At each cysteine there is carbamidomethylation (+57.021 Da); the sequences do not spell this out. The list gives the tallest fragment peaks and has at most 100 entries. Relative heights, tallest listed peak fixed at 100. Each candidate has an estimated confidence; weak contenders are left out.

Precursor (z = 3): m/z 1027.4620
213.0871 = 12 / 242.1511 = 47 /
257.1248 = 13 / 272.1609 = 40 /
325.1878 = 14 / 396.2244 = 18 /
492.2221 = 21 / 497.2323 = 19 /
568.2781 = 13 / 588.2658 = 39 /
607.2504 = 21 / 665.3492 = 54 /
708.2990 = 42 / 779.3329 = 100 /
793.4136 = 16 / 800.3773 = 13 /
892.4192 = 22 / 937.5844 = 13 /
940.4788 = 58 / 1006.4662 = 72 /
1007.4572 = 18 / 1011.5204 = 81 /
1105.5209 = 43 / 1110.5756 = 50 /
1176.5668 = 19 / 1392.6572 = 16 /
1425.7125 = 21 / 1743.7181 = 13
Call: TIDNDLQATDYSFGFDTAVNIATDAMDR (highly likely)
Mods: none; Molecular formula: C131H198N34O50S; Error: -2.4 ppm; Share of listed intensity explained: 50%; Cleavages seen: 10 of 27; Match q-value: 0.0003
Ion assignments: [(492.2221, "y4"), (607.2504, "y5"), (708.2990, "y6"), (779.3329, "y7"), (892.4192, "y8"), (1006.4662, "y9"), (1105.5209, "y10"), (1176.5668, "y11"), (1392.6572, "y13"), (800.3773, "b7"), (242.1511, "int(LQ)"), (272.1609, "int(TAV)")]

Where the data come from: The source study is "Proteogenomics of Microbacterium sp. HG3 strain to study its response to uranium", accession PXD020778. The sample was prepared from Microbacterium sp. Conditions of this sample: strain: HG3. Proteolysis: trypsin. The mass spectrometer was Q Exactive HF.